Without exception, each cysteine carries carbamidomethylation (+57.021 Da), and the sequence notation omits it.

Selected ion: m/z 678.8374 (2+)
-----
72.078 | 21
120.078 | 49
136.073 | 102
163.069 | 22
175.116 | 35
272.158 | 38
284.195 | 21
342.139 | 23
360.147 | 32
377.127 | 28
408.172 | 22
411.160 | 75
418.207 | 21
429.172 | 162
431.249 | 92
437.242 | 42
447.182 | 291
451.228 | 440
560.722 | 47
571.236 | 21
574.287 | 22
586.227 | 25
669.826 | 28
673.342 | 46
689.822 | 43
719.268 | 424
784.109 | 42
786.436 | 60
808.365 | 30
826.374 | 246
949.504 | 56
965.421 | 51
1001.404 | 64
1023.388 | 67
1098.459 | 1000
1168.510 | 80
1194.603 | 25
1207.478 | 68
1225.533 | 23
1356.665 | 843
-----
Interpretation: SKTEQVLYSGTSG (85%)
Calculated monoisotopic mass: 1355.6569 Da | Bond coverage: 5 of 12 | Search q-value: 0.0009 | Protein match: Vitamin B12-dependent ribonucleotide reductase (CPM_1941, A0A1N5WV52) | Position in protein: 719-731 | Organism: Cuniculiplasma divulgatum | Peptide ends: one end was not made by the enzyme
Identified fragments: imm V (72.078), y(2)+ (163.069), y(5)+ (408.172), y(6)+ (571.236), b(5)+ (574.287), precursor-H2O++ (669.826), b(6)+ (673.342), b(7)+ (786.436), b(8)+ (949.504), b(11)+ (1194.603), precursor+ (1356.665)

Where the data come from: In terms of species, the sample is from Cuniculiplasma divulgatum. Sample conditions: strain: S5 (JCM 30642T); material: cells; medium: modified DSMZ medium 88. Protease used: trypsin.